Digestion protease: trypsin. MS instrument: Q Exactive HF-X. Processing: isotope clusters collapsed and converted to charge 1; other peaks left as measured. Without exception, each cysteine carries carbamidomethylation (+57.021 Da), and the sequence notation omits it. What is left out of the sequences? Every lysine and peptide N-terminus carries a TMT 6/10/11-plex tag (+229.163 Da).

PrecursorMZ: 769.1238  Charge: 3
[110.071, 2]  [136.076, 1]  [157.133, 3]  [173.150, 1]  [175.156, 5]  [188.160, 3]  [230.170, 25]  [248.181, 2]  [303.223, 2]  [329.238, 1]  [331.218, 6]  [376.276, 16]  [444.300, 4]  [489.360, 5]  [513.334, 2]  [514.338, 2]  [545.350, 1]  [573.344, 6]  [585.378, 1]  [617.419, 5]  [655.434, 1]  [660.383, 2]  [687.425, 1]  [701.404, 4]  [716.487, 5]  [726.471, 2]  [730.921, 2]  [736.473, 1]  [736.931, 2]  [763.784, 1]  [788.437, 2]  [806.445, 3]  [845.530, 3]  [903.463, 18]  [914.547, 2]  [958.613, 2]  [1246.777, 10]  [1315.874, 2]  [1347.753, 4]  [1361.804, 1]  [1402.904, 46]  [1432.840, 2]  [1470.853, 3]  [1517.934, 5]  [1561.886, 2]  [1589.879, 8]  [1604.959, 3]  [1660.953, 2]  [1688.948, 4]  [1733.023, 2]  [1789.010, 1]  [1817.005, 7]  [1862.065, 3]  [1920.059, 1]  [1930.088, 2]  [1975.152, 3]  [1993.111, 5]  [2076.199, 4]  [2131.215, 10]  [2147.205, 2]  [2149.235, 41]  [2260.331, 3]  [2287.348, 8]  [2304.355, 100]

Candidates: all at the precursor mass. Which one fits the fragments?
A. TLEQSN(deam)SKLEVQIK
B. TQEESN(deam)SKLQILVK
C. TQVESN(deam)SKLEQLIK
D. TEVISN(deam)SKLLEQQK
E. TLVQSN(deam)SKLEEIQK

Answer: A

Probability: 0.99
Marked peaks:
y1 +K: 376.28
y2 +I: 489.36
y3 +Q: 617.42
y4 +V: 716.49
y5 +E: 845.53
y6 +L: 958.61
y7 +K: 1315.87
y8 +S: 1402.90
y9 +N(deam): 1517.93
y10 +S: 1604.96
y11 +Q: 1733.02
y12 +E: 1862.07
y13 +L: 1975.15
b1 +T: 331.22
b2 +L: 444.30
b3 +E: 573.34
b4 +Q: 701.40
b5 +S: 788.44
b6 +N(deam): 903.46
b8 +SK: 1347.75
b9^2 +L: 730.92
b10 +E: 1589.88
b11 +V: 1688.95
b12 +Q: 1817.01
b13 +I: 1930.09
a1: 303.22
a3: 545.35
a10: 1561.89
a11: 1660.95
a12: 1789.01
int SKLE: 687.43
whole tag: 230.17